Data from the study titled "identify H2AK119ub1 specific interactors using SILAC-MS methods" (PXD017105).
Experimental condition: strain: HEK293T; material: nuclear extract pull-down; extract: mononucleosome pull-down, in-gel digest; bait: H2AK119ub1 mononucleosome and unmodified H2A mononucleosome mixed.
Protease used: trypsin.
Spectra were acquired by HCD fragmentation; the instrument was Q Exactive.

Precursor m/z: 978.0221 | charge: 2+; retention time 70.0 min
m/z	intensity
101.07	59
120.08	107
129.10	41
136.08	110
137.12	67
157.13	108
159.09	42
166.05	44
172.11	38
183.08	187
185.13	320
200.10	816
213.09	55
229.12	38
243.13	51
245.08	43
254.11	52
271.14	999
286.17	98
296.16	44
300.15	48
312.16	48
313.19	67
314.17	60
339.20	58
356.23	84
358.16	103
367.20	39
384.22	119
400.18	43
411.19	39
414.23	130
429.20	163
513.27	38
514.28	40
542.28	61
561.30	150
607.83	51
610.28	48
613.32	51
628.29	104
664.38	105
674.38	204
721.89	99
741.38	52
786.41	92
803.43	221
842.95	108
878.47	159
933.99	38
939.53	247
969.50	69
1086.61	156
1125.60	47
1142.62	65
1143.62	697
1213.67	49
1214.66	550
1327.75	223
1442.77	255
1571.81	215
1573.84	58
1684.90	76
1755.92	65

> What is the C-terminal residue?
Arginine [R].

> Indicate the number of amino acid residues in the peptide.
Length: 17 residues.

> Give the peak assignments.
185.13 -> y1 +R[Label:13C(6)15N(4)]; 286.17 -> y2 +T; 414.23 -> y3 +Q; 561.30 -> y4 +F; 674.38 -> y5 +L; 803.43 -> y6 +E; 939.53 -> y7 +K[Label:13C(6)15N(2)]; 1086.61 -> y8 +F; 1143.62 -> y9 +G; 1214.66 -> y10 +A; 607.83 -> y10^2; 1327.75 -> y11 +L; 664.38 -> y11^2; 1442.77 -> y12 +D; 721.89 -> y12^2; 1571.81 -> y13 +E; 786.41 -> y13^2; 1684.90 -> y14 +L; 842.95 -> y14^2; 878.47 -> y15^2 +A; 200.10 -> b2 +AQ; 271.14 -> b3 +A; 384.22 -> b4 +L; 513.27 -> b5 +E; 628.29 -> b6 +D; 741.38 -> b7 +L; 1125.60 -> y9-H2O; 933.99 -> y16-NH3^2; 183.08 -> b2-NH3; 254.11 -> b3-NH3; 367.20 -> b4-NH3; 610.28 -> b6-H2O; 172.11 -> a2; 356.23 -> a4; 969.50 -> p-NH3^2; 229.12 -> DL internal; 243.13 -> LE internal; 245.08 -> ED internal; 296.16 -> ALE-H2O internal; 300.15 -> DLA internal; 313.19 -> QAL internal; 314.17 -> ALE internal; 358.16 -> LED internal; 429.20 -> ALED internal; 101.07 -> immonium Q; 120.08 -> immonium F

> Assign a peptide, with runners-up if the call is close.
AQALEDLAGFK[Label:13C(6)15N(2)]ELFQTR[Label:13C(6)15N(4)] (prob. 99%)

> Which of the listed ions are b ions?
b2, b3, b4, b5, b6 and b7.

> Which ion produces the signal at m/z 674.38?
m/z: 674.38 | Ion: y5 | Description: the last 5 residues (LFQTR), charge 1+

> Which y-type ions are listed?
y1, y2, y3, y4, y5, y6, y7, y8, y9, y10, y11, y12, y13, y14 and y15.